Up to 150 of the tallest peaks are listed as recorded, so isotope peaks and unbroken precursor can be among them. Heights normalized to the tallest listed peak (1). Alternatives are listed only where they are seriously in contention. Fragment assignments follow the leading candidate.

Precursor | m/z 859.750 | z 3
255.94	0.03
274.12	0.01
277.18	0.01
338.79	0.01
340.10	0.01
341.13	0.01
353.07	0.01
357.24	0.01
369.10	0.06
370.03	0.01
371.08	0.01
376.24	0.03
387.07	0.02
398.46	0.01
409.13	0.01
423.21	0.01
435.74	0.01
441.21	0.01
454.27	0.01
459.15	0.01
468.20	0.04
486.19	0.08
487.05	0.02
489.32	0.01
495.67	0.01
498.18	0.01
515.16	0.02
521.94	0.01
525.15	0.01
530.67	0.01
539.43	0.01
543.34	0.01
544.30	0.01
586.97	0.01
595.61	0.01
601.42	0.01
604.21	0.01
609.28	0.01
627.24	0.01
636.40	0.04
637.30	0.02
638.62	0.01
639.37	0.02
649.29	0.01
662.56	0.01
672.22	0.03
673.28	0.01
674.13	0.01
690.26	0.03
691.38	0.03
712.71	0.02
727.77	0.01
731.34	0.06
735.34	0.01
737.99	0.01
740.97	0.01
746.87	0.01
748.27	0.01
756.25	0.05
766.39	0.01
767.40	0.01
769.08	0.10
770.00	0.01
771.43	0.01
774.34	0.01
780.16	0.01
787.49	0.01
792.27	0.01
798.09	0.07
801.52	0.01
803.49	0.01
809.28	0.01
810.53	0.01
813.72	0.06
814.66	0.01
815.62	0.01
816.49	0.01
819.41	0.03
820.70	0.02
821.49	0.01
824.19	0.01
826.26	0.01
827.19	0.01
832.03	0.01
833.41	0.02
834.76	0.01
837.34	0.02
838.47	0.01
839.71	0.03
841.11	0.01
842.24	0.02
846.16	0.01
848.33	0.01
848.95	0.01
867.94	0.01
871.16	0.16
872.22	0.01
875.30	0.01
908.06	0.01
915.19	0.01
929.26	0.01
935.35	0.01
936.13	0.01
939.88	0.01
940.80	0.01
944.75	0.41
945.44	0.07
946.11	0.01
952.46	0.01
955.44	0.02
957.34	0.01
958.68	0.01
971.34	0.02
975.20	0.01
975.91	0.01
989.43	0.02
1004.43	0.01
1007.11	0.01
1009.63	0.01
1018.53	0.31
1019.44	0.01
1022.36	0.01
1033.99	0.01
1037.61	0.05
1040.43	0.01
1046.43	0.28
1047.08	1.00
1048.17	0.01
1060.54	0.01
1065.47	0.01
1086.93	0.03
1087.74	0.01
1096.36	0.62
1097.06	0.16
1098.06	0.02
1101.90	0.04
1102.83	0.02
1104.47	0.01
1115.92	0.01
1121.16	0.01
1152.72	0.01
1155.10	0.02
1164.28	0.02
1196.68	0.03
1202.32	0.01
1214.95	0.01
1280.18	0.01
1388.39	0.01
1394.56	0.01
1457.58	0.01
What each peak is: 376.24 y1 +K[TMT6plex], 636.40 y3 +FL, 989.43 y6 +HSE, 813.72 y12++, 871.16 y13++ +D, 944.75 y14++ +F, 1046.43 y16++ +GF, 1096.36 y17++ +V, 769.08 y18+++ +I, 387.07 b4, 486.19 b5 +V, 690.26 b7 +GF, 1037.61 y16-H2O++, 1086.93 y17-H2O++, 255.94 b3-H2O, 369.10 b4-H2O, 468.20 b5-H2O, 672.22 b7-H2O, 819.41 b8-H2O, 370.03 b4-H2O iso1, 487.05 b5 iso1, 637.30 y3 iso1, 673.28 b7-H2O iso1
Best match: DASIVGFFDDSFSEAHSEFLK[TMT6plex]
Match confidence: confident, 99%
PTMs: a TMT 6/10/11-plex tag on K21 | Calculated mass: 2576.2274 Da | Share of listed intensity explained: 42% | Source protein: Protein disulfide-isomerase A3 (PDIA3, P30101) | Position in protein: 153-173 | Organism: Homo sapiens | Precursor neutral mass: 2576.228 Da | Residues the ladder does not order: D1-S3, G6-F7, D10-A15, H16-E18, F19-L20

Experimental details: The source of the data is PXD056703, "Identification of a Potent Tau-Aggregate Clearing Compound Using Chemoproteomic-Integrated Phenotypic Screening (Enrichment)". Species: Homo sapiens. Sample conditions: strain: SH-SY5Y; material: cell lysate; extract: streptavidin enrichment of probe-labelled proteins. Peptides were generated by digestion with trypsin. Instrument used: Orbitrap Fusion Lumos. Fragmentation used: CID. Expect fragment mass errors of up to 0.5 m/z.